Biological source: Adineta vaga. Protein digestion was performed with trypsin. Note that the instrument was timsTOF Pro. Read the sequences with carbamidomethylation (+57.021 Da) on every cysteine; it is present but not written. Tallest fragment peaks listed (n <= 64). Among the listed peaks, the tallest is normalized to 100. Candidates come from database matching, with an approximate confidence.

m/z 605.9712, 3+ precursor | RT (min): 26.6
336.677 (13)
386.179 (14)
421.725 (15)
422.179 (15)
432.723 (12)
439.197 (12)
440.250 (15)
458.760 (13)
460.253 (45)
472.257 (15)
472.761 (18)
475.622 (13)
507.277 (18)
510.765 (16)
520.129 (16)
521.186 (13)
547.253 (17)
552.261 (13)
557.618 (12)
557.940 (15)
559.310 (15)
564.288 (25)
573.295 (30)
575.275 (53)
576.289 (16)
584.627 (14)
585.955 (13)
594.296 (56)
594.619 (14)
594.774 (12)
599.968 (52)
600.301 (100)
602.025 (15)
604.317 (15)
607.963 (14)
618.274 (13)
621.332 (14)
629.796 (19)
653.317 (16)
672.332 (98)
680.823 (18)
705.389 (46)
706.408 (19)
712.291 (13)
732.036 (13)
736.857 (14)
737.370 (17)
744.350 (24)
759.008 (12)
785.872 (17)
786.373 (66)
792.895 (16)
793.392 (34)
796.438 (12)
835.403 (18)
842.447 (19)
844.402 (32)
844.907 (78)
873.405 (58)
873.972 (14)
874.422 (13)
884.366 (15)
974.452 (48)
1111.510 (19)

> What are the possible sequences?
KTNITFHTSNPDLDGR [high, 99%]

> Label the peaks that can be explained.
386.179  int. TFH
421.725  b7++
440.250  b4-NH3
460.253  y4
472.257  b8++
547.253  y10-H2O++
564.288  b10-NH3++
575.275  y5
599.968  precursor-H2O+++
600.301  precursor-NH3+++
629.796  y11++
672.332  y6
705.389  b6
736.857  y13++
786.373  y7
792.895  b14++
835.403  y15-H2O++
842.447  b7
844.402  y15++
873.405  y8
974.452  y9
1111.510  y10